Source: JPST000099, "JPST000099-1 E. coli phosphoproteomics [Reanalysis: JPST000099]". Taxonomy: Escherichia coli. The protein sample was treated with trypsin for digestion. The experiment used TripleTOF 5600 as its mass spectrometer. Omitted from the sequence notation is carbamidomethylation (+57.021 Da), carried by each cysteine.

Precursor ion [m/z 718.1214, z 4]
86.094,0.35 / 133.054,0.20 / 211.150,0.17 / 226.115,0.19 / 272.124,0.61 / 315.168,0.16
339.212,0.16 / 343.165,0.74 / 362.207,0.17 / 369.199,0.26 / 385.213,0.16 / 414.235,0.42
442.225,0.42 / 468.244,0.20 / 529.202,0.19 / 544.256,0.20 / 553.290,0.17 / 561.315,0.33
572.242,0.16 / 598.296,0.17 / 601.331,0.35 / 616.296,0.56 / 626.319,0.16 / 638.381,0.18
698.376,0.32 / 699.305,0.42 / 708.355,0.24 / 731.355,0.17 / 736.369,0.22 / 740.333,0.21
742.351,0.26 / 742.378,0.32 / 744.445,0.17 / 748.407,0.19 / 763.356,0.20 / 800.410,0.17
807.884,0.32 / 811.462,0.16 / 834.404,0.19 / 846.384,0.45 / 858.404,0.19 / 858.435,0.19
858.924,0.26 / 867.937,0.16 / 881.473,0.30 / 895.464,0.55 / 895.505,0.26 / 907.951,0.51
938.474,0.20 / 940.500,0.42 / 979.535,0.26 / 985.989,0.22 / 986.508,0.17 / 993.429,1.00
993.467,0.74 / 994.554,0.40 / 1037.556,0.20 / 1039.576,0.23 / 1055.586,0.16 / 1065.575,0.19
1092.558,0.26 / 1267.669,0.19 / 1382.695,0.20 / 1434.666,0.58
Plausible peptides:
1. GVVETSLNVGVVTMTDNNVEIHCLIR, probability 0.99
PTMs: only the fixed ones
Molecular formula: C121H205N35O41S2
Theoretical neutral mass: 2868.4474 Da
Intensity explained: 35%
Protein: Cytosol non-specific dipeptidase (pepD, P15288)
Protein positions: 340-365
Species: Escherichia coli
Assignments: 561.32 = y4; 698.38 = y5 +H; 811.46 = y6 +I; 940.50 = y7 +E; 1039.58 = y8 +V; 1267.67 = y10 +NN; 1382.70 = y11 +D; 742.38 = y12++ +T; 807.88 = y13++ +M; 858.40 = y14++ +T; 907.95 = y15++ +V; 985.99 = y17++ +GV; 1092.56 = y19++ +NV; 385.21 = b4; 800.41 = b8; 1055.59 = b11 +VGV; 468.24 = b5-H2O; 881.47 = b9-H2O; 1037.56 = b11-H2O; 315.17 = int SLN; 343.17 = int NVE; 414.24 = int SLNV; 86.09 = L/I immonium